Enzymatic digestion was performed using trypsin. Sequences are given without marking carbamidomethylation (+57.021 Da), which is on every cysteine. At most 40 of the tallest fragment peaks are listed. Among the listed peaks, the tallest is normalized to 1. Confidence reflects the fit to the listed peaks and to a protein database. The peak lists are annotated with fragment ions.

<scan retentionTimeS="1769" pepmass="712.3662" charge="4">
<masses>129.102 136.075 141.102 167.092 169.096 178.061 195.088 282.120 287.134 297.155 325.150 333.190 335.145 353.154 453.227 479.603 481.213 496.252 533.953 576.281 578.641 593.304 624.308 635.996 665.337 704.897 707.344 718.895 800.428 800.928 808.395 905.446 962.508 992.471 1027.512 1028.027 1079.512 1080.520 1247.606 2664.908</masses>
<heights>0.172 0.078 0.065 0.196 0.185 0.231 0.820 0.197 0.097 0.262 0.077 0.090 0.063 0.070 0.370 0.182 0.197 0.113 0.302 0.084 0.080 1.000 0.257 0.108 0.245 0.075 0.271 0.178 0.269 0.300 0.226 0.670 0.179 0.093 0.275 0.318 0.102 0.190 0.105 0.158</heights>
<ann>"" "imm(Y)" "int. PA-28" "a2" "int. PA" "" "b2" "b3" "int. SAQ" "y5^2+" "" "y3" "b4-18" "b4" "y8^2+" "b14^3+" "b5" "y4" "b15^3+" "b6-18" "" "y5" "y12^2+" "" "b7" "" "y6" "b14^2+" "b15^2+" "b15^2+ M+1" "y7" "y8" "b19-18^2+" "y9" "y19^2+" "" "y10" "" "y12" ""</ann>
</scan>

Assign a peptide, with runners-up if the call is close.
1. GHSAQIAKPVRPGHYPASSPTNPYGTR (confidence 99%)

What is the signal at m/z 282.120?
The annotation at m/z 282.120 is b3, which stands for the first 3 residues (GHS), charge 1+.

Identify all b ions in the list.
b2, b3, b4, b5, b7, b14 and b15.

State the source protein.
Kinesin heavy chain isoform 5A (KIF5A, Q12840), residues 913 to 939.

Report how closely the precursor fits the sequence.
We calculate m/z 712.3666, so the error is -0.5 ppm.